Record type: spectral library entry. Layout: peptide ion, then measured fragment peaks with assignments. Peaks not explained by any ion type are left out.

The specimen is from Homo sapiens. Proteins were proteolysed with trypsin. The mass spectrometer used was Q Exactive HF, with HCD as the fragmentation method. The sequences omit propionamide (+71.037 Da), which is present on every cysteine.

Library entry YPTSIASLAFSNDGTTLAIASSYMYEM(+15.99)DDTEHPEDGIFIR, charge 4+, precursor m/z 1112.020
605.378 39 y5+
633.326 14 b6+
720.393 12 y6+
815.424 12 b8-H2O+
833.440 19 b8+
886.470 11 b9-H2O+
904.481 26 b9+
946.500 100 y8+
991.923 19 y16++
1033.531 13 b10-H2O+
1051.549 23 b10+
1057.444 19 y17++
1083.560 29 y9+
1120.566 15 b11-H2O+
1138.977 15 y18++
1182.497 11 y19++
1226.010 32 y20++
1229.534 13 y21-CH4SO++
1261.535 34 y21++
1313.655 17 y11+
1318.070 24 y22++
1353.592 22 y23++
1367.642 12 b13+
1428.675 17 y12+
1608.760 19 b16-H2O+
1626.766 9 b16+
Reliability: highly likely
Not ruled out: YPTSIASLAFSNDGTTLAIASSYM(+15.99)YEMDDTEHPEDGIFIR [less likely]

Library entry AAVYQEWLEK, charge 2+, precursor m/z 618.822
86.097 100 L/I immonium
101.072 15 Q immonium
102.055 9 E immonium
115.087 17 a2+
129.102 34 y1-H2O+
130.086 15 y1-NH3+
136.076 38 Y immonium
143.081 16 b2+
147.113 28 y1+
159.092 7 W immonium
242.151 12 b3+
258.146 5 y2-H2O+
276.156 5 y2+
389.240 6 y3+
421.169 4 int. YQE
575.320 9 y4+
704.365 12 y5+
815.391 9 y6-NH3+
832.424 14 y6+
995.483 29 y7+
1094.549 6 y8+
Reliability: almost certain

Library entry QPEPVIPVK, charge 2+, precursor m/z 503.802
70.066 64 P immonium
72.082 49 V immonium
84.045 18 E-H2O immonium
84.081 30 K-NH3 immonium
86.097 100 L/I immonium
101.072 10 a1+
101.108 3 K immonium
102.055 31 E immonium
129.103 38 y1-H2O+
130.086 14 y1-NH3+
147.113 33 y1+
208.108 4 b2-H2O+
209.092 9 b2-NH3+
226.119 4 b2+
310.213 3 int. PVI
326.725 8 y6++
338.136 3 b3-NH3+
343.235 38 y3+
456.317 6 y4+
494.797 20 precursor-H2O++
533.270 4 b5-H2O+
534.260 5 b5-NH3+
652.440 10 y6+
763.463 5 y7-H2O+
781.485 3 y7+
842.474 4 b8-H2O+
Reliability: almost certain